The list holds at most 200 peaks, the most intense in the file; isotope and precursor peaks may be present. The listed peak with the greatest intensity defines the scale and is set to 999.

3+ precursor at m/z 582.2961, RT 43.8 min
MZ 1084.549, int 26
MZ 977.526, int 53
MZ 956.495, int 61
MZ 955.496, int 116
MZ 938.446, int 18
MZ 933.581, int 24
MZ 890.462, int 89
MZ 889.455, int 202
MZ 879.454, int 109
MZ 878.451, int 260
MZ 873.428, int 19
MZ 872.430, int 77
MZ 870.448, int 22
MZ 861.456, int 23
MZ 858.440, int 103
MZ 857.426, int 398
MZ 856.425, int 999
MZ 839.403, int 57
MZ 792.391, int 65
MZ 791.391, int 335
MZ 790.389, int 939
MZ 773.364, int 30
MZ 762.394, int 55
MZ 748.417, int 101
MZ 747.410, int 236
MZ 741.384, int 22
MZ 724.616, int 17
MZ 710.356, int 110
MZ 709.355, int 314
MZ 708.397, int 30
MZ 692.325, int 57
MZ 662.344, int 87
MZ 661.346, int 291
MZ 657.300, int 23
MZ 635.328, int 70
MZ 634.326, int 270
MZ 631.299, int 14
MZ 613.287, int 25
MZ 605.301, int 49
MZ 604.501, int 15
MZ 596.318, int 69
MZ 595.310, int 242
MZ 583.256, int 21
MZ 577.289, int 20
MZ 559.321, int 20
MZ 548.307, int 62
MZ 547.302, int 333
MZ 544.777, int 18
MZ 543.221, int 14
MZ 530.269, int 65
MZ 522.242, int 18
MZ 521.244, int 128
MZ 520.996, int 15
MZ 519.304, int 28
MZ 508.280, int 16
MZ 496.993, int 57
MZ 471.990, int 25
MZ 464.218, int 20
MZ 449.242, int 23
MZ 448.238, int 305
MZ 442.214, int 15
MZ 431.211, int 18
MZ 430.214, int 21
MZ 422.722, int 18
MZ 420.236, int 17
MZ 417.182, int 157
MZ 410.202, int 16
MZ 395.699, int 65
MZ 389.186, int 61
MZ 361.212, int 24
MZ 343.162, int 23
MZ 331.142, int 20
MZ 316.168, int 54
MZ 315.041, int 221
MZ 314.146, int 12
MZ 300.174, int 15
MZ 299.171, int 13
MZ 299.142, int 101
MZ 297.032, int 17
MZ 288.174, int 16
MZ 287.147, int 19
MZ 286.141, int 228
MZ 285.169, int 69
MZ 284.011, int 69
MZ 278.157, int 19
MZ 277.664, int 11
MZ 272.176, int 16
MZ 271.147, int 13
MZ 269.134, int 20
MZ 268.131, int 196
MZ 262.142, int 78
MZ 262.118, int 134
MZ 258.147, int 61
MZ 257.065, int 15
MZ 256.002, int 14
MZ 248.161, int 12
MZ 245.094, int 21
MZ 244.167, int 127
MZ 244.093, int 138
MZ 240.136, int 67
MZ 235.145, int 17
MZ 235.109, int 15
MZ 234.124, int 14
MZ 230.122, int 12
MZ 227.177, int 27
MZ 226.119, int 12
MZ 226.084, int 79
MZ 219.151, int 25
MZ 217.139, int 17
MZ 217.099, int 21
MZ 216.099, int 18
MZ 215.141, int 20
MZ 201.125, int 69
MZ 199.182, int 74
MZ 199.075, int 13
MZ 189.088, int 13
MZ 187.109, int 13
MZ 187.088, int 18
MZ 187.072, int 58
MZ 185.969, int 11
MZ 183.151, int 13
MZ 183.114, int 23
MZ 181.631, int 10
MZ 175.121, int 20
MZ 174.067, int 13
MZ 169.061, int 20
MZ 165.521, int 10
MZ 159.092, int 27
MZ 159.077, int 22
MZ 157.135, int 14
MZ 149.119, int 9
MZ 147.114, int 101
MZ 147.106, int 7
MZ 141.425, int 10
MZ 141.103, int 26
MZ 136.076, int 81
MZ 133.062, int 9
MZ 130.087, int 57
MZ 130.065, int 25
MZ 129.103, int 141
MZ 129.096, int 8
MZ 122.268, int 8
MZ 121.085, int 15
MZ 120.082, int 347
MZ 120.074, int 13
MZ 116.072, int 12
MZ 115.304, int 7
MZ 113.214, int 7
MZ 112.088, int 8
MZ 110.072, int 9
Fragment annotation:
147.114 → y1 +K
262.142 → y2 +D
361.212 → y3 +V
595.310 → y5 +FS
709.355 → y6 +N
856.425 → y7 +F
955.496 → y8 +V
1084.549 → y9 +E
285.169 → b2 +RQ
448.238 → b3 +Y
547.302 → b4 +V
661.346 → b5 +N
790.389 → b6 +E
395.699 → b6(2+)
889.455 → b7 +V
129.103 → y1-H2O
130.087 → y1-NH3
692.325 → y6-NH3
839.403 → y7-NH3
431.211 → b3-NH3
773.364 → b6-NH3
872.430 → b7-NH3
420.236 → a3
519.304 → a4
762.394 → a6
187.109 → SV internal
216.099 → NE-CO internal
217.099 → FS-H2O internal
226.084 → NE-H2O internal
235.109 → FS internal
244.093 → NE internal
343.162 → VNE internal
112.088 → imm(R-NH3)
120.082 → imm(F)
136.076 → imm(Y)
121.085 → imm(F) iso1
245.094 → NE internal iso1
449.242 → b3 iso1
548.307 → b4 iso1
596.318 → y5 iso1
662.344 → b5 iso1
710.356 → y6 iso1
791.391 → b6 iso1
792.391 → b6 iso2
857.426 → y7 iso1
873.428 → b7-NH3 iso1
890.462 → b7 iso1
956.495 → y8 iso1
Shortlist:
1) RQYVNEVFNFSVDK [0.98]
Modifications: none
Chemical formula: C79H117N21O24
Calculated mass: 1743.8580 Da
Share of listed intensity explained: 60%
Source protein: Protein Aster-B (GRAMD1B, Q3KR37)
Taxon: Homo sapiens
Observed mass: 1743.866 Da
Residues whose order the peaks leave open: R1-Q2, F10-S11

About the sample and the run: organism=Homo sapiens. Fragmentation used: HCD.